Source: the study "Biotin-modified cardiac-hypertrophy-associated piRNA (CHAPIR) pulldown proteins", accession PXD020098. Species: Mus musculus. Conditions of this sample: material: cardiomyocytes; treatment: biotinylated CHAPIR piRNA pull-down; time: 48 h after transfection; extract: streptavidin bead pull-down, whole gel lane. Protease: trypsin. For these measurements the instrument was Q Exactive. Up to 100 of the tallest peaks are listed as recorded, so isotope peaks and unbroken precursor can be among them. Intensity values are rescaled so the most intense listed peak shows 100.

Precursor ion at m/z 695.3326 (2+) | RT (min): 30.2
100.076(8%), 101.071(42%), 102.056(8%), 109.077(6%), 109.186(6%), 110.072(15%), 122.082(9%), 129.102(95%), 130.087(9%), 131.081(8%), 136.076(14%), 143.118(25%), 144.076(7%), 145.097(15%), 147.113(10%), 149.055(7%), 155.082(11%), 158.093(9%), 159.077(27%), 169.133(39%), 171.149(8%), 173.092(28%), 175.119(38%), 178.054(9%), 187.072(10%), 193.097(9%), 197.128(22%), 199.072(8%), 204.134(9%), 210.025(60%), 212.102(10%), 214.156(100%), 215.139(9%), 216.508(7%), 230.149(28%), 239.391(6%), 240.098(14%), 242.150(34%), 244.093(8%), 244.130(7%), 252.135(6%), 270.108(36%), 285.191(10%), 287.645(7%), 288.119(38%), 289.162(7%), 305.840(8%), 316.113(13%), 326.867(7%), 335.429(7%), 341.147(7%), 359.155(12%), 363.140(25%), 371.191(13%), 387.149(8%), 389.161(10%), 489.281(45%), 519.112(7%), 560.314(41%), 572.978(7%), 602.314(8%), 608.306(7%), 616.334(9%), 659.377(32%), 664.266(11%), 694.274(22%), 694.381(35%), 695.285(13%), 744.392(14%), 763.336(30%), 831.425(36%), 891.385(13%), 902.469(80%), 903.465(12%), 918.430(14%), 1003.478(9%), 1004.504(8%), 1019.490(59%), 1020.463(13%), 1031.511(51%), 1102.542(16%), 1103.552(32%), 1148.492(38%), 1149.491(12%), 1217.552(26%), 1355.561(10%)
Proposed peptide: ATDAEAD(+57.02)VASLNR - high, 90%
Mods: carbamidomethylation on D7 | Formula: C55H92N18O24 | Bonds covered: 10 of 12 | Observed mass: 1388.651 Da | Residues the ladder does not order: A1-T2, S10-L11
Marked peaks: 902.469 y8, 1031.511 y9, 489.281 y4, 560.314 y5, 175.119 y1, 288.119 b3, 831.425 y7, 270.108 b3-H2O, 659.377 y6, 173.092 b2, 1102.542 y10, 145.097 a2, 316.113 int(DAE), 903.465 y8 M+1, 359.155 b4, 155.082 b2-H2O, 158.093 y1-NH3, 102.056 Imm-E, 387.149 int(DAEA), 289.162 y2, 341.147 b4-H2O